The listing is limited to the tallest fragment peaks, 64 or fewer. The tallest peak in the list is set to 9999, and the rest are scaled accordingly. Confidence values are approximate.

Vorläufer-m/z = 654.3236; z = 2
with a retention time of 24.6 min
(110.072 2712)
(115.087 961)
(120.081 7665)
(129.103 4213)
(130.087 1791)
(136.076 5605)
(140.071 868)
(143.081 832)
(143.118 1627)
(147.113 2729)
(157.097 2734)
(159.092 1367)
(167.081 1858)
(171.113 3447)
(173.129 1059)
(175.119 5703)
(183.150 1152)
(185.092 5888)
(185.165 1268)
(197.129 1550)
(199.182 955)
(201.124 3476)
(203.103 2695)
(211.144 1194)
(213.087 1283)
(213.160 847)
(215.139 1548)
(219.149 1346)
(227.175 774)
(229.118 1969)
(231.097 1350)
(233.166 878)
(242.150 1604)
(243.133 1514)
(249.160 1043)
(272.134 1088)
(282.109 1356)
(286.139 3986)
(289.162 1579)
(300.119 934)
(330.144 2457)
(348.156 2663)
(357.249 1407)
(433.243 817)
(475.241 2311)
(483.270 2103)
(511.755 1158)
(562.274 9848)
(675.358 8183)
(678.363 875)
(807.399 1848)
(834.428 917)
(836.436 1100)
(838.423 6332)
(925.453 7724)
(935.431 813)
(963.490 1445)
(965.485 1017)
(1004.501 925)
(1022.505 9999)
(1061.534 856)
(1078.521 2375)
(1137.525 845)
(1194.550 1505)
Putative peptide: LGDPSYLSWNR, possible or IGDPSYLSWNR, possible
Mass alone cannot separate the I and L versions.
Measured neutral mass: 1306.633 Da
Marked peaks (top candidate):
136.08	immonium Y
143.12	a2
157.10	internal PS-CO
159.09	immonium W
167.08	internal PS-H2O
171.11	b2
173.13	internal LS-CO
175.12	y1
185.09	internal PS
201.12	internal LS
213.09	internal DP
272.13	y2-NH3
282.11	internal DPS-H2O
286.14	b3
289.16	y2
300.12	internal DPS
330.14	internal PSY-H2O
348.16	internal PSY
475.24	y3
511.76	y8^2
562.27	y4
675.36	y5
838.42	y6
925.45	y7
1004.50	y8-H2O
1022.51	y8
1137.53	y9
1194.55	y10

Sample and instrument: Proteolysis was carried out with trypsin. The data come from Q Exactive.